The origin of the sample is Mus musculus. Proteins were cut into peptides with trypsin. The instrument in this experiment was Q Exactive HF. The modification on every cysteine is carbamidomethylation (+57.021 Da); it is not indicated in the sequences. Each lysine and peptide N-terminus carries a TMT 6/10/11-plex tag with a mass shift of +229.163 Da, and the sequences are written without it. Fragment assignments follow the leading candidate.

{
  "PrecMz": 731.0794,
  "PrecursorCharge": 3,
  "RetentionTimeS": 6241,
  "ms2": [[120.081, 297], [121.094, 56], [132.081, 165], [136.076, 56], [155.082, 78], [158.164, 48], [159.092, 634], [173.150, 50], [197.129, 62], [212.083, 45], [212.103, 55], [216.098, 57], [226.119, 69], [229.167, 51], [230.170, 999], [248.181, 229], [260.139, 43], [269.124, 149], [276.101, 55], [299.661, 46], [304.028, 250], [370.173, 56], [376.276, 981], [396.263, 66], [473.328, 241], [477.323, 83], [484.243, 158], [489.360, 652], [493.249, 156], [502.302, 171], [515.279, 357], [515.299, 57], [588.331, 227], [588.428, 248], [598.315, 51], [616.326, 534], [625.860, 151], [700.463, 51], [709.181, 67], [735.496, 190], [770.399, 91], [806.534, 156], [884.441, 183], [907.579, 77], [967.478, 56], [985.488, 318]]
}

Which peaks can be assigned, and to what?
y1 376.276
y2 489.360
y3 588.428
y4 735.496
y5 806.534
y6 907.579
b4 515.279
b5 616.326
b7 770.399
b8 884.441
b9 985.488
b5-H2O 598.315
b9-H2O 967.478
a5 588.331
internal-PG 155.082
internal-NT 216.098
internal-PGN 269.124
internal-GNTP 370.173
immonium F 120.081
immonium W 159.092
tag ion 230.170

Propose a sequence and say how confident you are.
1. GGGNTPGNTWLTAFVLK	99%

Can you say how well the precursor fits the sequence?
Against the calculated m/z of 731.0807, the error is -1.8 ppm.

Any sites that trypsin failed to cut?
No missed sites.

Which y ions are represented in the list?
y1, y2, y3, y4, y5 and y6.